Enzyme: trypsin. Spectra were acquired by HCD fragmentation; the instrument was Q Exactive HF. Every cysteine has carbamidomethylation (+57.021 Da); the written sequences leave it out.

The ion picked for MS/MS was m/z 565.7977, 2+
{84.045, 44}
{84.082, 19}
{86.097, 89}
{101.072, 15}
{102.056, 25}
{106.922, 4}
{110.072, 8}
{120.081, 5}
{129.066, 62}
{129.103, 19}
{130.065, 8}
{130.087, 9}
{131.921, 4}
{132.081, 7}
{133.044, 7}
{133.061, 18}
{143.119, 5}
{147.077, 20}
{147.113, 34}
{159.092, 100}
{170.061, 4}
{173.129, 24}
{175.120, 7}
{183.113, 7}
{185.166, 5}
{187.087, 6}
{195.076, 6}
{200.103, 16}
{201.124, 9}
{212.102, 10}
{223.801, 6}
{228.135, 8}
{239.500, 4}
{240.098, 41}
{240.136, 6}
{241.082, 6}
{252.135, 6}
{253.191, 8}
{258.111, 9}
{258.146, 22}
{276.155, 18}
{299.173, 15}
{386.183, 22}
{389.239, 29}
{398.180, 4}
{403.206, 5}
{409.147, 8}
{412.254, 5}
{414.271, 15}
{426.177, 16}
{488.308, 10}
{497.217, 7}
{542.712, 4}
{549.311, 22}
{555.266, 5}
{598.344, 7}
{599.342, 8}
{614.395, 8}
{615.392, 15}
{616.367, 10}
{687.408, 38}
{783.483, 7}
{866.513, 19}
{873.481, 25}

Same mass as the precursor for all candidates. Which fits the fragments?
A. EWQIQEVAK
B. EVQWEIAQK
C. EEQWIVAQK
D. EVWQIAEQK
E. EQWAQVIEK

E (EQWAQVIEK). Matched b and y ions: 2 for A, 1 for B, 1 for C, 1 for D and 8 for E.

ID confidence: 0.99
Explained peaks:
| m/z | ion |
|---|---|
| 159.092 | immonium W |
| 86.097 | immonium L/I |
| 84.045 | immonium E-H2O |
| 240.098 | b2-H2O |
| 687.408 | y6 |
| 147.113 | y1 |
| 389.239 | y3 |
| 873.481 | y7 |
| 102.056 | a1 |
| 258.146 | y2-H2O |
| 386.183 | internal QWA |
| 129.103 | y1-H2O |
| 84.082 | immonium K-NH3 |
| 276.155 | y2 |
| 426.177 | b3-H2O |
| 200.103 | internal AQ |
| 299.173 | internal AQV |
| 101.072 | immonium Q |
| 488.308 | y4 |
| 616.367 | y5 |
| 258.111 | b2 |
| 130.087 | y1-NH3 |
| 228.135 | internal QV |
| 599.342 | y5-NH3 |
| 497.217 | b4-H2O |
| 241.082 | b2-NH3 |
| 412.254 | internal AQVI |